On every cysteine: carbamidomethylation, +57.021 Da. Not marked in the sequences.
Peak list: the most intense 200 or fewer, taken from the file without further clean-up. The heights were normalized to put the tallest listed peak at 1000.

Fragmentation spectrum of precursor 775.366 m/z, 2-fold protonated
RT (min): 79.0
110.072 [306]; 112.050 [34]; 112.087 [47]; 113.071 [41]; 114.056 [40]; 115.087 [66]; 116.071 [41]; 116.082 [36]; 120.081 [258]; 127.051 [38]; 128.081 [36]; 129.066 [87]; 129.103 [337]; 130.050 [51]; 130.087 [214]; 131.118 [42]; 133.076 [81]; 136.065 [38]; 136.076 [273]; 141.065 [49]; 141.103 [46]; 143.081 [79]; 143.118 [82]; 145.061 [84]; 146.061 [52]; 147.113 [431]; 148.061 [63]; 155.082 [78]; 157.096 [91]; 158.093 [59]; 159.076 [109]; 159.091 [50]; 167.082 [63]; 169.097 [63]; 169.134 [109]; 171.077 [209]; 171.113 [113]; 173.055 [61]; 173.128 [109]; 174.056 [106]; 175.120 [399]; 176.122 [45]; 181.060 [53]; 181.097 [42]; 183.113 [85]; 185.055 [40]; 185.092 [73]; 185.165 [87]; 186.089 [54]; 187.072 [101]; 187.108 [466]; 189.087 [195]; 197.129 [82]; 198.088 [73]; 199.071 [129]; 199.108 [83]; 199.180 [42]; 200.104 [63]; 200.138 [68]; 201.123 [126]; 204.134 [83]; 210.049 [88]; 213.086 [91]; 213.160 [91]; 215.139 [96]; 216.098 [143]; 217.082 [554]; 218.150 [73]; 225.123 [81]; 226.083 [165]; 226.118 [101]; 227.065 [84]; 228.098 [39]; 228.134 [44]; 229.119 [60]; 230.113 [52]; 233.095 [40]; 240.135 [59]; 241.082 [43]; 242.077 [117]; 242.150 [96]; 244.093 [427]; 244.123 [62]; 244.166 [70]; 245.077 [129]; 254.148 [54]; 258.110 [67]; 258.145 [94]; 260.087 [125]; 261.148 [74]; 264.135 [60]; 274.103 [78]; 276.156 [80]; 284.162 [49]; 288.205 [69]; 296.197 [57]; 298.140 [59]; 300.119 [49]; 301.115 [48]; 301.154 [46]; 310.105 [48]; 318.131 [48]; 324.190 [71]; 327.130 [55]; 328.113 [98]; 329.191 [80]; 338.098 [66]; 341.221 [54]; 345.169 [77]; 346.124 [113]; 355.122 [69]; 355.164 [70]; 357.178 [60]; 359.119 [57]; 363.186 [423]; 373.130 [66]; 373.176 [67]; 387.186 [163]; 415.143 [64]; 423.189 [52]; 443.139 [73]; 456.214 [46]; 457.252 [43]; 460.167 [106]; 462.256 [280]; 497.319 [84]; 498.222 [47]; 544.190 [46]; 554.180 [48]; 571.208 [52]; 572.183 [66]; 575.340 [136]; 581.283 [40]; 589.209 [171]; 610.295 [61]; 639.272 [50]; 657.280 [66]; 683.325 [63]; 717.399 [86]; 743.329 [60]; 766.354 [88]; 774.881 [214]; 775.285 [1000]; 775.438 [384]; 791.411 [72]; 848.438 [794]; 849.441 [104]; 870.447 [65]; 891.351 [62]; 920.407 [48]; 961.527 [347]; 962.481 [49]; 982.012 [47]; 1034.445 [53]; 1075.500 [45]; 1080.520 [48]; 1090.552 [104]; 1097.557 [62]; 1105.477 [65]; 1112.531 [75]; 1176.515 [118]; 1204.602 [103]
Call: TDENEIGSEIVSEK
ID confidence: almost certain
Modified residues: none
Molecular formula: C63H104N16O29
Calculated monoisotopic mass: 1548.7155 Da
Matched intensity: 31%
Cleavages seen: 11 of 13
Organism: Caenorhabditis elegans
Neutral mass: 1548.717 Da
Marked peaks: y1-H2O (129.103), y1-NH3 (130.087), y1 (147.113), a2 (189.087), b2-H2O (199.071), b2 (217.082), y2-H2O (258.145), internal GSE (274.103), y2 (276.156), a3 (318.131), b3-H2O (328.113), b3 (346.124), internal NEI (357.178), internal DEN (359.119), y3 (363.186), internal EIGS (387.186), b4-NH3 (443.139), b4 (460.167), y4 (462.256), b5-NH3 (572.183), y5 (575.340), b5 (589.209), parent-H2O^2+ (766.354), y7 (791.411), y8 (848.438), y8 iso1 (849.441), y9 (961.527), y11 (1204.602)

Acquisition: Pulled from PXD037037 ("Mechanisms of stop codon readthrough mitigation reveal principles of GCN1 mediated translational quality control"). The study covers Caenorhabditis elegans and Homo sapiens. Proteins were subjected to digestion with trypsin. Run on Q Exactive HF, fragmented with HCD.